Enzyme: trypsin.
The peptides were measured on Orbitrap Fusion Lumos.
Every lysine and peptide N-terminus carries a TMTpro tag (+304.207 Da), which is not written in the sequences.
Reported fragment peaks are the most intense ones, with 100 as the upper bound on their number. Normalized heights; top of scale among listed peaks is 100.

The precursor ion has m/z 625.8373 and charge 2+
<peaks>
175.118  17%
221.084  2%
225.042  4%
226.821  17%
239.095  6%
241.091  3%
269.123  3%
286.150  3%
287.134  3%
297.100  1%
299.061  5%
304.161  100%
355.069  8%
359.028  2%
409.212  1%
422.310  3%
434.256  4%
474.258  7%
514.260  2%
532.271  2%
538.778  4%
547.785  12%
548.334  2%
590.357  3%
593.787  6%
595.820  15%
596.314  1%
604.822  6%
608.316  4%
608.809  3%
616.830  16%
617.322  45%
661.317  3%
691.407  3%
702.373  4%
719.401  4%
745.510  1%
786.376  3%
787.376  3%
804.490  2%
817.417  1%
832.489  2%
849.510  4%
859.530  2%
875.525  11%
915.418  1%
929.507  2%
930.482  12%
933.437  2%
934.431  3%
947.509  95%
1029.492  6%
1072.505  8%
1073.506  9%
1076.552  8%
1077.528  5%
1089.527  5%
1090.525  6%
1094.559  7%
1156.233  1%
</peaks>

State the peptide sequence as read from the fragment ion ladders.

The uncharged mass of the precursor at m/z 625.8373 (2+) is 1249.660 Da.

We read the y series from the C-terminus, starting from water plus a proton (19.018):
y1 175.118: +156.100 = R
y2 304.161: +129.043 = E
y4 532.271: +228.110 = a gap (could be D + L/I, or E + V, or M + P, in either order)
y5 661.317: +129.046 = E
y6 817.417: +156.100 = R
How far from the last y ion to MH+? 433.25 = E with the terminal +304.21

The b ladder begins at 1.007 (a proton) and is read from the N-terminus:
b1 434.256: +433.249 = E with the terminal +304.21
b2 590.357: +156.101 = R
b3 719.401: +129.044 = E
b4 832.489: +113.088 = L/I
b5 947.509: +115.020 = D
b6 1076.552: +129.043 = E
What remains between the final b ion and the whole peptide (MH+, less water)? 156.10 = R

Matched to ERELDER, 1249.659 Da calc. The masses do not tell L from I, so that choice is not read from the ladders.

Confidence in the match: 98%
Marked peaks:
mz,ion
175.118,y1
286.150,y2-H2O
287.134,y2-NH3
304.161,y2
409.212,y6^2
434.256,b1
474.258,b5^2
514.260,y4-H2O
532.271,y4
538.778,b6^2
590.357,b2
616.830,precursor-H2O^2
617.322,precursor-NH3^2
661.317,y5
691.407,a3
702.373,b3-NH3
719.401,b3
804.490,a4
817.417,y6
832.489,b4
929.507,b5-H2O
930.482,b5-NH3
947.509,b5
1076.552,b6